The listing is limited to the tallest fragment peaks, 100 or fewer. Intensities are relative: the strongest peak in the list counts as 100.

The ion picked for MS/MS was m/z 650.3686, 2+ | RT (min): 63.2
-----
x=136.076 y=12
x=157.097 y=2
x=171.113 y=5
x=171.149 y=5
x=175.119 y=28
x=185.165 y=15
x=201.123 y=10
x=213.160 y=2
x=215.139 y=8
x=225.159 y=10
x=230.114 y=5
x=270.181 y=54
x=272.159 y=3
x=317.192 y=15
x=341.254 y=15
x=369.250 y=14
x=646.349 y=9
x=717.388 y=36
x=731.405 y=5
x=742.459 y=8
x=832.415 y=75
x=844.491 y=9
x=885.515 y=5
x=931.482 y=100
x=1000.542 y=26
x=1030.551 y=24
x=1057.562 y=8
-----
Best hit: VGLVVDATLDAAR (very strong)
Formula: C56H98N16O19
Theoretical neutral mass: 1298.7194 Da
Error: +2.5 ppm
Share of listed intensity explained: 79%
Cleavages seen: 8 of 12
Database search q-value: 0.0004
Peak annotations: 157.097 (b(2)), 171.113 (internal GL), 175.119 (y(1)), 185.165 (internal LV-28), 213.160 (internal LV), 215.139 (internal TL), 270.181 (b(3)), 317.192 (y(3)), 341.254 (a(4)), 369.250 (b(4)), 646.349 (y(6)), 717.388 (y(7)), 832.415 (y(8)), 931.482 (y(9)), 1030.551 (y(10))

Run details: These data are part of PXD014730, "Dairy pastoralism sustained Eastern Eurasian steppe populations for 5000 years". Conditions of this sample: organism: Homo sapiens (ancient); material: dental calculus; extract: demineralized, SP3 protein extraction. The peptides come from proteins digested with trypsin. Instrument | Q Exactive.